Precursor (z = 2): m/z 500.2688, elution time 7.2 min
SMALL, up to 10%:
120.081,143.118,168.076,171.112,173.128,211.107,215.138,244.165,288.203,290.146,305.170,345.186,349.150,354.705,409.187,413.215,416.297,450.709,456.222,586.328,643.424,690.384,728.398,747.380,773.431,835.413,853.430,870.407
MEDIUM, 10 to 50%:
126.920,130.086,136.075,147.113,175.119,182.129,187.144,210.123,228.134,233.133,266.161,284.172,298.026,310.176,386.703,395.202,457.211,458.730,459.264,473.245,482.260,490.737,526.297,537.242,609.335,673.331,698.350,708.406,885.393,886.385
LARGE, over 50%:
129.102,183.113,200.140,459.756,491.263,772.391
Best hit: QVVM(+15.99)LEHK
Match probability: 99%
Formula: C43H74N12O13S | Calculated mass: 998.5219 Da | Share of listed intensity explained: 57% | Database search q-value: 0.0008 | Source protein: Uncharacterized protein (AWC38_SpisGene16625, A0A2B4RKP3) | Protein positions: 81-88
Assignments:
ion	m/z
y1-H2O	129.102
y1-NH3	130.086
y1	147.113
a2	200.140
b2-H2O	210.123
b2-NH3	211.107
b2	228.134
y2-H2O	266.161
y2	284.172
b3-NH3	310.176
y6-CH4SO 2+	354.705
y6 2+	386.703
y3-H2O	395.202
y3	413.215
b4-H2O	456.222
b4-NH3	457.211
VVM(+15.99)L internal	459.264
parent-H2O 2+	491.263
y4	526.297
y5-CH4SO	609.335
y5	673.331
b6-H2O	698.350
y6-CH4SO	708.406
y6	772.391
b7-H2O	835.413
b7	853.430

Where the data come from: Cleaved with trypsin. Fragmentation mode: HCD.